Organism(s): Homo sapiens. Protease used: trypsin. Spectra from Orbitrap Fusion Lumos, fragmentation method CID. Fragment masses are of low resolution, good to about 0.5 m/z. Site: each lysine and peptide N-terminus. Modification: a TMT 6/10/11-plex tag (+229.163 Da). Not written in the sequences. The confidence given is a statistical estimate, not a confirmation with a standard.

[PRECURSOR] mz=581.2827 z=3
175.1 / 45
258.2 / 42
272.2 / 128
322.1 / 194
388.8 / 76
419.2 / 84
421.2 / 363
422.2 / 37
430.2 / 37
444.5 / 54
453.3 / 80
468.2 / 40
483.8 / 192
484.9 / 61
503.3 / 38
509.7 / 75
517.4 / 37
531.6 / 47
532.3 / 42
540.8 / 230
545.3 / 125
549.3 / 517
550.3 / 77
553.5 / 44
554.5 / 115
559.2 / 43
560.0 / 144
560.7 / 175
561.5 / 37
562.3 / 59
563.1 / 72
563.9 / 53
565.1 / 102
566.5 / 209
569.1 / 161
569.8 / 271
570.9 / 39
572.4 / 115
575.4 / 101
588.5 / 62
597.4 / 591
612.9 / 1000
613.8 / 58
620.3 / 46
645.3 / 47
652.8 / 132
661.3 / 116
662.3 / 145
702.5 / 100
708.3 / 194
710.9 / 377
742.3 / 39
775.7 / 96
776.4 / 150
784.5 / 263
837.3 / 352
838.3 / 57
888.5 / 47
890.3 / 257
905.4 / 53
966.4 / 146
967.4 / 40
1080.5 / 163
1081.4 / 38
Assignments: 175.1 y1 +R | 322.1 y2 +M[Oxidation] | 421.2 y3 +V | 549.3 y4 +Q | 662.3 y5 +L | 776.4 y6 +N | 388.8 y6++ | 905.4 y7 +E | 453.3 y7++ | 430.2 b2 +AE | 545.3 b3 +D | 708.3 b4 +Y | 837.3 b5 +E | 419.2 b5++ | 966.4 b6 +E | 483.8 b6++ | 1080.5 b7 +N | 540.8 b7++ | 597.4 b8++ +L | 661.3 b9++ +Q | 710.9 b10++ +V | 784.5 b11++ +M[Oxidation] | 645.3 y5-NH3 | 888.5 y7-NH3 | 575.4 precursor-H2O+++ | 422.2 y3 13C | 550.3 y4 13C | 838.3 b5 13C | 967.4 b6 13C | 1081.4 b7 13C
Leading candidate: AEDYEENLQVM[Oxidation]R
Reliability: 99%
Modified residues: oxidation on M11; Elemental formula: C70[13C]4H117N18[15N]O27S; Precursor mass error: +4.1 ppm; Matched intensity: 55%; Cleavages seen: 10 of 11; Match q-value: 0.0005; From protein: Kinesin-like protein KIF23 (KIF23, Q02241); Residues: 417-428; Neutral mass: 1740.826 Da; Residues whose order the peaks leave open: A1-E2